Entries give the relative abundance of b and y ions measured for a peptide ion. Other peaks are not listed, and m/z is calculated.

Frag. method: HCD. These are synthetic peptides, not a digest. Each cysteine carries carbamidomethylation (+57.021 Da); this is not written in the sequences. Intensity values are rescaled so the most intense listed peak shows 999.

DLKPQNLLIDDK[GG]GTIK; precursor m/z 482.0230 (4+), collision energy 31
147.11,350 <y1>
229.12,250 <b2>
260.20,130 <y2>
291.67,40 <b5^2+>
348.69,120 <b6^2+>
361.24,60 <y3>
388.22,70 <y6^2+>
405.23,50 <b7^2+>
418.27,310 <y4>
445.73,160 <y7^2+>
502.27,360 <y8^2+>
503.28,40 <b12^3+>
558.82,130 <y9^2+>
566.32,50 <y14^3+>
582.32,250 <b5>
660.40,220 <y5>
696.37,549 <b6>
775.43,300 <y6>
784.94,40 <y13^2+>
809.45,220 <b7>
833.44,190 <b14^2+>
890.46,999 <y7>
922.54,80 <b8>
1003.54,240 <y8>
1116.63,50 <y9>

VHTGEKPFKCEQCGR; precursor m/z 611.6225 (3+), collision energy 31
175.12,20 <y1>
232.14,20 <y2>
237.13,769 <b2>
338.18,90 <b3>
392.17,30 <y3>
405.16,20 <y6^2+>
469.20,60 <y7^2+>
520.23,60 <y4>
524.25,20 <b5>
591.26,160 <y9^2+>
649.27,80 <y5>
652.34,10 <b6>
655.31,150 <y10^2+>
719.83,20 <y11^2+>
748.34,230 <y12^2+>
798.87,999 <y13^2+>
809.30,220 <y6>
867.40,30 <y14^2+>
937.40,60 <y7>
1084.47,30 <y8>
1181.52,210 <y9>

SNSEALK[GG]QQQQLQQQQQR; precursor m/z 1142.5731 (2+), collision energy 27
175.12,290 <y1>
303.18,270 <y2>
418.16,50 <b4>
431.24,400 <y3>
489.19,180 <b5>
559.29,509 <y4>
602.28,240 <b6>
687.35,669 <y5>
815.41,919 <y6>
841.94,559 <y12^2+>
844.42,589 <b7>
898.48,450 <y13^2+>
928.50,599 <y7>
934.00,410 <y14^2+>
972.47,270 <b8>
998.52,130 <y15^2+>
1042.04,380 <y16^2+>
1056.55,669 <y8>
1100.53,240 <b9>
1184.61,649 <y9>
1228.59,230 <b10>
1312.67,659 <y10>
1356.65,120 <b11>
1440.73,999 <y11>
1469.73,310 <b12>
1597.79,160 <b13>
1682.87,320 <y12>
1795.95,70 <y13>
1866.99,60 <y14>

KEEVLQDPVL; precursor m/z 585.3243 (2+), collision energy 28
132.10,280 <y1>
231.17,70 <y2>
258.14,30 <b2>
328.22,330 <y3>
364.20,60 <b6^2+>
387.19,50 <b3>
421.72,270 <b7^2+>
443.25,160 <y4>
470.24,769 <b8^2+>
486.26,180 <b4>
519.78,30 <b9^2+>
571.31,40 <y5>
599.34,210 <b5>
684.39,40 <y6>
727.40,200 <b6>
842.43,999 <b7>
939.48,150 <b8>
1038.55,300 <b9>

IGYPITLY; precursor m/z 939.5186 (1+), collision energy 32
171.11,60 <b2>
182.08,70 <y1>
295.17,60 <y2>
334.18,340 <b3>
396.21,240 <y3>
431.23,589 <b4>
544.31,160 <b5>
606.35,999 <y5>
645.36,320 <b6>
758.44,120 <b7>

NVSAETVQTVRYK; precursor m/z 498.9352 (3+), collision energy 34
147.11,290 <y1>
214.12,320 <b2>
301.15,40 <b3>
310.18,90 <y2>
333.70,40 <y5^2+>
397.73,100 <y6^2+>
447.26,160 <y7^2+>
466.28,220 <y3>
497.79,300 <y8^2+>
562.31,300 <y9^2+>
565.35,190 <y4>
597.83,220 <y10^2+>
641.34,719 <y11^2+>
666.39,669 <y5>
690.88,50 <y12^2+>
794.45,999 <y6>
893.52,360 <y7>
994.57,320 <y8>
1123.61,120 <y9>

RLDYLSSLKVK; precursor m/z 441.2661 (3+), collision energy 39
147.11,50 <y1>
246.18,60 <y2>
270.19,20 <b2>
374.28,60 <y3>
385.22,999 <b3>
487.36,30 <y4>
548.28,450 <b4>
574.39,50 <y5>
661.42,80 <y6>

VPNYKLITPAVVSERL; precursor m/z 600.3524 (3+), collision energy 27
132.10,20 <y1>
197.13,60 <b2>
288.20,20 <y2>
302.18,60 <y5^2+>
311.17,20 <b3>
351.71,40 <y6^2+>
414.75,20 <b7^2+>
417.25,70 <y3>
435.76,999 <y8^2+>
465.28,80 <b8^2+>
474.23,30 <b4>
486.28,160 <y9^2+>
504.28,599 <y4>
513.80,50 <b9^2+>
549.32,250 <b10^2+>
598.86,160 <b11^2+>
599.36,100 <y11^2+>
602.33,30 <b5>
603.35,809 <y5>
648.39,20 <b12^2+>
663.41,30 <y12^2+>
702.41,420 <y6>
715.41,70 <b6>
744.94,20 <y13^2+>
773.45,220 <y7>
801.96,80 <y14^2+>
828.50,100 <b7>
850.49,120 <y15^2+>
870.50,440 <y8>
929.55,210 <b8>
971.55,70 <y9>
1084.64,30 <y10>
1097.64,80 <b10>
1196.70,30 <b11>
1197.72,40 <y11>

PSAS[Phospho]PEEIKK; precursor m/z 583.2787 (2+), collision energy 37
147.11,460 <y1>
185.09,500 <b2>
256.13,110 <b3>
275.21,450 <y2>
372.22,40 <y6^2+>
388.29,270 <y3>
423.13,80 <b4>
517.33,200 <y4>
646.38,80 <y5>
649.22,70 <b6>
743.43,999 <y6>
778.27,150 <b7>
891.35,40 <b8>
910.43,40 <y7>
981.47,90 <y8>
1068.50,150 <y9>